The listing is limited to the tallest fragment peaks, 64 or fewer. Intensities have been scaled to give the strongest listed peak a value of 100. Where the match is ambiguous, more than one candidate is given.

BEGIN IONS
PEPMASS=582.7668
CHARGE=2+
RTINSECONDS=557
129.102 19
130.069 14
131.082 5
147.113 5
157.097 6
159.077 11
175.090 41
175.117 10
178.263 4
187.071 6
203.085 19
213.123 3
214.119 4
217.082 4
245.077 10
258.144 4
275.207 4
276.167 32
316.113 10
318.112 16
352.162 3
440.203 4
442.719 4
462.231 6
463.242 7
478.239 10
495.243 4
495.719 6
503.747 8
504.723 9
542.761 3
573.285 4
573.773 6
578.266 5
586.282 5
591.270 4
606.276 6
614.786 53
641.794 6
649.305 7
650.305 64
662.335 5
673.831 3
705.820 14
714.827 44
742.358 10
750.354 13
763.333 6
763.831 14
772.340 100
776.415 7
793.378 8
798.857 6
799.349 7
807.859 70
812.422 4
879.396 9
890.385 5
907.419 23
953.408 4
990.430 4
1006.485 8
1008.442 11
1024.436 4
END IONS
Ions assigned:
mz,ion
175.117,y1
463.242,y3
578.266,y4
649.305,y5
750.354,y6
879.396,y7
440.203,y7²⁺
1008.442,y8
504.723,y8²⁺
157.097,b2
990.430,b9
495.719,b9²⁺
129.102,a2
258.144,a3
573.773,precursor-H2O²⁺
Best match: GVEETADKC[Carbamidomethyl]R
Assignment confidence: fairly confident
Modified residues: carbamidomethylation on C9 | Monoisotopic mass: 1163.5241 Da | Precursor error: -4.3 ppm | Intensity explained: 15% | Protein: 17-beta-hydroxysteroid dehydrogenase 13 (Hsd17b13, Q8VCR2) | Protein positions: 72-81 | Residues whose order the peaks leave open: G1-V2, K8-C9

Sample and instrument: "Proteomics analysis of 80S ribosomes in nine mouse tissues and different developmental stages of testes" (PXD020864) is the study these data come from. The biological source of the sample is Mus musculus. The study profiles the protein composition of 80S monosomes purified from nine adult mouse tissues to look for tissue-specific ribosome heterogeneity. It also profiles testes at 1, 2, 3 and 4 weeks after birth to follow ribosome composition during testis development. Protease for the digest: trypsin. Instrument: Orbitrap Fusion Lumos; fragmentation: HCD.